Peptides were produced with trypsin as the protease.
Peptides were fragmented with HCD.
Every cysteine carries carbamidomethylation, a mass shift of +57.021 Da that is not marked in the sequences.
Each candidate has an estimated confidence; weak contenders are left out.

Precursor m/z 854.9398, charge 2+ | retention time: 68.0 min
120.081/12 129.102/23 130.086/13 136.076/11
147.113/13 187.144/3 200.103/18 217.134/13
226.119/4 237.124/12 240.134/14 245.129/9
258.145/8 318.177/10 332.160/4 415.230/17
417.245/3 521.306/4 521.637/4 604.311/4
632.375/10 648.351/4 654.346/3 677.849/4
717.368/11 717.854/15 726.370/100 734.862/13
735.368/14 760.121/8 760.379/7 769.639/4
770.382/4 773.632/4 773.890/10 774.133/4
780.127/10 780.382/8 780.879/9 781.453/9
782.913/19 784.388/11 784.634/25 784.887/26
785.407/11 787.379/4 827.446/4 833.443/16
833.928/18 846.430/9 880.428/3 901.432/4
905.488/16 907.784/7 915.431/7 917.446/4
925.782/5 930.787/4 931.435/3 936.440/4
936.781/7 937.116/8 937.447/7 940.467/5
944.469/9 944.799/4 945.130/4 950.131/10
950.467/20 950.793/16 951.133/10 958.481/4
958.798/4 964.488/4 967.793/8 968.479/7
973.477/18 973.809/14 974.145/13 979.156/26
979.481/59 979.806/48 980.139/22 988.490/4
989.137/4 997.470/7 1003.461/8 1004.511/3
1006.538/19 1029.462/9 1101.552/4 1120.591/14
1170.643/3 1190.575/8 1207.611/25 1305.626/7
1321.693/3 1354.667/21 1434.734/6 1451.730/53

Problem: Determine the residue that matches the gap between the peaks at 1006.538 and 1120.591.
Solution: Gap 114.053: asparagine (N), residue mass 114.043.

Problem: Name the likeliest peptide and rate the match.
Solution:
  (carb)-TLPFSNTCISRLEK (prob. 99%)

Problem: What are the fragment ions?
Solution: 726.37 = y12++, 1451.73 = y12, 1207.61 = y10, 129.10 = y1-H2O, 1354.67 = y11, 1006.54 = y8, 782.91 = y13++, 905.49 = y7, 717.85 = y12-NH3++, 240.13 = b2-H2O, 1120.59 = y9, 147.11 = y1, 130.09 = y1-NH3, 120.08 = imm. F, 717.37 = b12++, 632.38 = y5, 846.43 = precursor-NH3++, 1190.58 = y10-NH3, 258.15 = b2, 604.31 = y10++, 677.85 = y11++, 332.16 = internal-PFS